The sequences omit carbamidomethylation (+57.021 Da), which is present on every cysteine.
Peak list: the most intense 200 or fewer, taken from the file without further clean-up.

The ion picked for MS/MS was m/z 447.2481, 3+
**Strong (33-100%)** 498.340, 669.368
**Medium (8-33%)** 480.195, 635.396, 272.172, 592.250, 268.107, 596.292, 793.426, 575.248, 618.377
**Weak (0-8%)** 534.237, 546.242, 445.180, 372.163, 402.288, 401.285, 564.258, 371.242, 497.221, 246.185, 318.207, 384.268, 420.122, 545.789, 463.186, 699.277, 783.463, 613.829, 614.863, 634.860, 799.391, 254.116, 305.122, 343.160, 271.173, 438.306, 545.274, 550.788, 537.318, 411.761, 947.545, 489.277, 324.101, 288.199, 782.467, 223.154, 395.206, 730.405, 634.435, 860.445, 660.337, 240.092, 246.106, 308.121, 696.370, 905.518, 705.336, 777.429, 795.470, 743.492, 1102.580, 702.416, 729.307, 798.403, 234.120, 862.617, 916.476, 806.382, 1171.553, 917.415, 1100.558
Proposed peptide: LHSGYFHPLLR (confident)
Mods: none; Chemical formula: C64H94N18O14; Theoretical neutral mass: 1338.7197 Da; Precursor error: +2.1 ppm; Matched intensity: 36%; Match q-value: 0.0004; From protein: Delta-aminolevulinic acid dehydratase (Alad, P10518); Protein's organism: Mus musculus
Annotation:
288.199  y2
401.285  y3
498.340  y4
635.396  y5
318.207  y5++
782.467  y6
613.829  y10++
395.206  b4
705.336  b6
271.173  y2-NH3
384.268  y3-NH3
618.377  y5-NH3
223.154  a2
308.121  int(SGY)
445.180  int(HSGY)

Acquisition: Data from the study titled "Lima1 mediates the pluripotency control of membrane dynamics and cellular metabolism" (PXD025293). In terms of species, the sample is from Mus musculus. Recorded for this sample: treatment: proximity-dependent biotinylation of Lima1 interactors; extract: anti-biotin antibody enrichment of biotinylated peptides. The proteins were cleaved with trypsin. Analysis was carried out on timsTOF Pro. These are deconvoluted peaks, so an ion of higher charge, the precursor included, can appear at its 1+ m/z.